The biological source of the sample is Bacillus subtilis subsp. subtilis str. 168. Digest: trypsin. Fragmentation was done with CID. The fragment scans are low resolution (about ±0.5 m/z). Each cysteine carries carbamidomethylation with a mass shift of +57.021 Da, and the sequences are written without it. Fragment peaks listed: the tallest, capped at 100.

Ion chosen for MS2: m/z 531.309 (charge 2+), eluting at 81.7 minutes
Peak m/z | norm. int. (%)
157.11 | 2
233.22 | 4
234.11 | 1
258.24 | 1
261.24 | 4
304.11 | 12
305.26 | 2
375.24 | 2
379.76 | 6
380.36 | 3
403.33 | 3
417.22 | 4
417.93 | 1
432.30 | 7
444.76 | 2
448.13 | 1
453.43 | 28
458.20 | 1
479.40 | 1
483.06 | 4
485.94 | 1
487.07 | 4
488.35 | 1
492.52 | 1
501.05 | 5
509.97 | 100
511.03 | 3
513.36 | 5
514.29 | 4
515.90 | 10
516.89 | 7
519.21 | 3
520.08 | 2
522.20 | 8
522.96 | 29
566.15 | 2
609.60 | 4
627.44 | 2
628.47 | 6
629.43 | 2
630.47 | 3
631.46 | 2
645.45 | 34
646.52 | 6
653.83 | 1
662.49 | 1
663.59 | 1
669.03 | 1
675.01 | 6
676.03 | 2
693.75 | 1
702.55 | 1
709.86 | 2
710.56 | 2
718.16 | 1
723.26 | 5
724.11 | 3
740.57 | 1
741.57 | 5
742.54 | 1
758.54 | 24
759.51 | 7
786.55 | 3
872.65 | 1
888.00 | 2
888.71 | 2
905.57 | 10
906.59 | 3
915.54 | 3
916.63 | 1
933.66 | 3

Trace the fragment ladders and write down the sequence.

Precursor m/z 531.309, charge 2+, neutral mass 1060.603 Da.

Start at 19.018 (water plus a proton) and follow the y series from the C-terminus:
y(n) 432.30: +413.28 = a stretch of undetermined residues
y(n) 645.45: +213.15 = a gap that fits G + R, or N + V (order open)
y(n) 758.54: +113.09 = L/I
y(n) 905.57: +147.03 = F
Final y -> MH+: 156.04 = a gap that fits R, or G + V (order open)

b ladder as read from the N-terminus, with a proton (1.007) as the base:
b2 304.11: +303.10 = a gap that fits F + R, or M(+15.99) + R (order open)
b3 417.22: +113.11 = L/I
b5 630.47: +213.25 = a gap that fits G + R, or N + V (order open)
b6 786.55: +156.08 = R
b7 915.54: +128.99 = E
What remains between the final b ion and the whole peptide (MH+, less water)? 128.06 = K/Q

These singly charged ions give only part of the sequence: <gap 156.04>FL<gap 213.25>RE(K/Q). Any L could be I.

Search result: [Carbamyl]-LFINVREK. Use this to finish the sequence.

[Carbamyl]-L accounts for the 156.04 gap (calc. 156.090).
NV accounts for the 213.25 gap (calc. 213.111).
Whole peptide: calculated 1060.603 Da, measured 1060.603.

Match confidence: high, 85%
Peak annotations: y5 645.45; y7²⁺ 453.43; y6 758.54; b2 304.11; y7 905.57; precursor-H2O²⁺ 522.20; y3 432.30; y6 iso1 759.51; y6²⁺ 379.76; y5-NH3 628.47; y5 iso1 646.52; b3 417.22; b7 915.54; b6 786.55; b5 630.47; y7 iso1 906.59; y5-NH3 iso1 629.43; b7 iso1 916.63